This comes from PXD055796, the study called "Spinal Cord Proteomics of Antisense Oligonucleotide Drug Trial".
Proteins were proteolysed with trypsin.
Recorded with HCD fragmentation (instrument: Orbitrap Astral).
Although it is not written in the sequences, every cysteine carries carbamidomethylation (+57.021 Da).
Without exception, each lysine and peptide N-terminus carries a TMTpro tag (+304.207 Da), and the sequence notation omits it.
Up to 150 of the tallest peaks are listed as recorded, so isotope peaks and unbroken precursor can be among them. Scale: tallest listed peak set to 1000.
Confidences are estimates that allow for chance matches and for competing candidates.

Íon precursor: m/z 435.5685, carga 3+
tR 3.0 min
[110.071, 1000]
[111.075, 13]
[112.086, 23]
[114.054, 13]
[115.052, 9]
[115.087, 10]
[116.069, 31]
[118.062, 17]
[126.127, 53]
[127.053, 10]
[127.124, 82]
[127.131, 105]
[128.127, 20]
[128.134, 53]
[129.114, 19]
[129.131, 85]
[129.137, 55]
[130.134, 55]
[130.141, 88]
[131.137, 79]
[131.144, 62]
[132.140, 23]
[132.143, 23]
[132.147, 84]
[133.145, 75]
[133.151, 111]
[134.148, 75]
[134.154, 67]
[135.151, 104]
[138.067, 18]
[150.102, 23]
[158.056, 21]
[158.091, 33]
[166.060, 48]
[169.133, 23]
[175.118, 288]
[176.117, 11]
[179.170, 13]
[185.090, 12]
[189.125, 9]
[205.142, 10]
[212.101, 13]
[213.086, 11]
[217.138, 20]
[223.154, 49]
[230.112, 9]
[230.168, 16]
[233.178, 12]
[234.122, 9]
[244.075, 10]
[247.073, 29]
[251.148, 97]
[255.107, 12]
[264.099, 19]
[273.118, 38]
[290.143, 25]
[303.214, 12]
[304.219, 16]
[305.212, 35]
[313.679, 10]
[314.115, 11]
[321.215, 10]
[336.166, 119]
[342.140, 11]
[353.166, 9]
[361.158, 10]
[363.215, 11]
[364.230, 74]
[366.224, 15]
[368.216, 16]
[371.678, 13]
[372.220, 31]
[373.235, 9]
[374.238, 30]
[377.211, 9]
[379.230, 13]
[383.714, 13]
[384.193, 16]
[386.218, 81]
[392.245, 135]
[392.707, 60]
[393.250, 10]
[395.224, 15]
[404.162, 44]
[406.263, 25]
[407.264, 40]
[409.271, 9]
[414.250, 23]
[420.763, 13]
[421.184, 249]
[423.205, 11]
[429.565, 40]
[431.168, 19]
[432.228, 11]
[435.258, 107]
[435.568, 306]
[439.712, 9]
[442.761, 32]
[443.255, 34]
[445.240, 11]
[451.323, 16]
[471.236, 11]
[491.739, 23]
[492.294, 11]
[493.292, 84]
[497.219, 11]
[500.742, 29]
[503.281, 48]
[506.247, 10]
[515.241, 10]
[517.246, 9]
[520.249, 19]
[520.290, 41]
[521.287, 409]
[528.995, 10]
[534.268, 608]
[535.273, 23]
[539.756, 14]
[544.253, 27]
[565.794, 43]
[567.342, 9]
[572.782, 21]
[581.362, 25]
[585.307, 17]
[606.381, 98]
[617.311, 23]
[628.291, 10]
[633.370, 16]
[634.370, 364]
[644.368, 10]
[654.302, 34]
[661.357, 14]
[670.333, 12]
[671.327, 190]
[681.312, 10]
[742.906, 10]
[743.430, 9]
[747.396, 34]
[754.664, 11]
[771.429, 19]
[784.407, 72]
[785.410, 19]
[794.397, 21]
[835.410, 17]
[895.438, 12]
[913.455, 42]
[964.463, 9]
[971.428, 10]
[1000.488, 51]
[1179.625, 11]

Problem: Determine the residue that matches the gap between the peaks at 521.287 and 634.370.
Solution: The gap comes to 113.083. The residue that fits is leucine or isoleucine (L/I), residue mass 113.084.

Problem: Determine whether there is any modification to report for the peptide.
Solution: The answer is no.

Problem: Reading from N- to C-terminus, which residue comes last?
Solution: The residue is arginine (R).

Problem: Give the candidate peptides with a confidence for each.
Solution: SELHLMDR
Posterior probability: 0.99

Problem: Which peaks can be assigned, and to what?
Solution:
- 175.118: y_1
- 290.143: y_2
- 421.184: y_3
- 534.268: y_4
- 671.327: y_5
- 336.166: y_5(2+)
- 784.407: y_6
- 392.707: y_6(2+)
- 913.455: y_7
- 392.245: b_1
- 521.287: b_2
- 634.370: b_3
- 771.429: b_4
- 386.218: b_4(2+)
- 442.761: b_5(2+)
- 565.794: b_7(2+)
- 158.091: y_1-NH3
- 273.118: y_2-NH3
- 404.162: y_3-NH3
- 517.246: y_4-NH3
- 654.302: y_5-NH3
- 384.193: y_6-NH3(2+)
- 895.438: y_7-H2O
- 503.281: b_2-H2O
- 377.211: b_4-H2O(2+)
- 493.292: a_2
- 606.381: a_3
- 743.430: a_4
- 429.565: parent-H2O(3+)
- 435.568: parent(3+)
- 223.154: int. LH-CO
- 247.073: int. MD
- 251.148: int. LH
- 364.230: int. LHL
- 497.219: int. HLMD
- 110.071: Imm-H
- 112.086: Imm-R-NH3
- 129.114: Imm-R
- 305.212: whole tag
- 126.127: tag reporter
- 127.124: tag reporter
- 127.131: tag reporter
- 128.127: tag reporter
- 128.134: tag reporter
- 129.131: tag reporter
- 129.137: tag reporter
- 130.134: tag reporter
- 130.141: tag reporter
- 131.137: tag reporter
- 131.144: tag reporter
- 132.140: tag reporter
- 132.143: tag reporter
- 132.147: tag reporter
- 133.145: tag reporter
- 133.151: tag reporter
- 134.148: tag reporter
- 134.154: tag reporter
- 135.151: tag reporter
- 111.075: Imm-H isotope
- 393.250: b_1 isotope
- 535.273: y_4 isotope
- 785.410: y_6 isotope

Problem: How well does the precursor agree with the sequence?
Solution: Using the theoretical m/z of 435.5699, one obtains an error of -3.2 ppm.

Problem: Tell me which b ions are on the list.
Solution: b1, b2, b3, b4, b5 and b7.

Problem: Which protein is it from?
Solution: Leucine-rich PPR motif-containing protein, mitochondrial (LRPPRC, P42704), residues 296 to 303.

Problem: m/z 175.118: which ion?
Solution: m/z 175.118 is identified as y_1, representing the last residue (R), charge 1+.